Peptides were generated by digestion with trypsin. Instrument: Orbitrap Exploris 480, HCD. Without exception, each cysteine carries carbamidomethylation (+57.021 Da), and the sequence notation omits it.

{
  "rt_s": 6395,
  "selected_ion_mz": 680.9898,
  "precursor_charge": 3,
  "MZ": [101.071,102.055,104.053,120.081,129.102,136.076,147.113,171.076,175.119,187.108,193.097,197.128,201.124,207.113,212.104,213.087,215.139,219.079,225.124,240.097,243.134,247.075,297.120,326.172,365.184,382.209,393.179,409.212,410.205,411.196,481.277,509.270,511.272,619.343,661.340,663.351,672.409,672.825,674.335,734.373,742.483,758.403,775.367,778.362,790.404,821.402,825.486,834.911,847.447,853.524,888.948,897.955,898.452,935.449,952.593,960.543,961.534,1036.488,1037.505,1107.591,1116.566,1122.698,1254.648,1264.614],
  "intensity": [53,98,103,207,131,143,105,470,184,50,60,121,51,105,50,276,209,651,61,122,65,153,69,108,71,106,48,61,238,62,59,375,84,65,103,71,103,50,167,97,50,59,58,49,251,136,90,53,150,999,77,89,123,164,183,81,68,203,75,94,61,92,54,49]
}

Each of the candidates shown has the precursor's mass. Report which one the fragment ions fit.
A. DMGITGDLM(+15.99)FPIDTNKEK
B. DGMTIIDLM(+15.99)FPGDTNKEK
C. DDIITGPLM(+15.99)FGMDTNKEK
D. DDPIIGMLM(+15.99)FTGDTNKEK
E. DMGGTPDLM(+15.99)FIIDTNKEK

The peptide is DMGGTPDLM(+15.99)FIIDTNKEK (E). Looking at matched b and y ions, we get 6 for A, 3 for B, 3 for C, 3 for D and 10 for E.

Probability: 99%
Assigned peaks:
ion	m/z
E immonium	102.055
M immonium	104.053
F immonium	120.081
y1-H2O	129.102
y1	147.113
a2	219.079
b2	247.075
internal-PDL	326.172
y5	619.343
y6	734.373
y13-CH4SO^2	758.403
y13^2	790.404
y7	847.447
y16-H2O^2	888.948
y16^2	897.955
y16^2 iso1	898.452
y8	960.543
y9	1107.591
y10	1254.648